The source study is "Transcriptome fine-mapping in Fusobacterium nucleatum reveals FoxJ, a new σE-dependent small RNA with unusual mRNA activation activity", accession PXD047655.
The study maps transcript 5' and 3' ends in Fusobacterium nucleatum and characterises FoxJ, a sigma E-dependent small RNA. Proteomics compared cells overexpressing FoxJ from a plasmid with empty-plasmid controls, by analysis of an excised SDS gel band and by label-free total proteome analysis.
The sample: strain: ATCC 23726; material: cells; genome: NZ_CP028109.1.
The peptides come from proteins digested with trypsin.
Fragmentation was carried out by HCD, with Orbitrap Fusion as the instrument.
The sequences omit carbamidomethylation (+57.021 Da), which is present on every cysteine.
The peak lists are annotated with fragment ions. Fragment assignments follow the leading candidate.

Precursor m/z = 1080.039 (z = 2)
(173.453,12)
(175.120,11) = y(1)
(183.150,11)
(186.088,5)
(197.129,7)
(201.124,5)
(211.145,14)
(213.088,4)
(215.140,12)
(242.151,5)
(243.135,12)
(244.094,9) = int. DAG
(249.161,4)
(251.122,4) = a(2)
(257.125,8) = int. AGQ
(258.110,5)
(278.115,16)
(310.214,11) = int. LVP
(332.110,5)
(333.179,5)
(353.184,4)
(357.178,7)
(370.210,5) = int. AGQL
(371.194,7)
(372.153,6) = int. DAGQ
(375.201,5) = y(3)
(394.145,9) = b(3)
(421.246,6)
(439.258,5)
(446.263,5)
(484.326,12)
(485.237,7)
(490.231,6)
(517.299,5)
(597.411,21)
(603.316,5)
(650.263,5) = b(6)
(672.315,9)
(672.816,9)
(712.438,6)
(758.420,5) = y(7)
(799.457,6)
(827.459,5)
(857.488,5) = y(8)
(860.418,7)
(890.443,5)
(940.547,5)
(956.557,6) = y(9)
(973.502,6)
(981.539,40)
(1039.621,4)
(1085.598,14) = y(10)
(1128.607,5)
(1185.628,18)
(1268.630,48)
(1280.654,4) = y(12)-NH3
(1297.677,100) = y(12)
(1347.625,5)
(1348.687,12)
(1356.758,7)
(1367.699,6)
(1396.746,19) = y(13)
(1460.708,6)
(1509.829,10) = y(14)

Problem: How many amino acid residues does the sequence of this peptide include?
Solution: It has 20 residues.

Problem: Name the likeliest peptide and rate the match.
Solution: FMDAGQLVPDEVVNGLVAER [highly likely]

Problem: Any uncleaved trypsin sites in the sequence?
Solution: None.

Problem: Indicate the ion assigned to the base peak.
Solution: m/z: 1297.677 | Ion: y(12) | Description: the last 12 residues (PDEVVNGLVAER), charge 1+

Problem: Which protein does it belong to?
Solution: Adenylate kinase (adk, D5RBQ3), residues 55 to 74.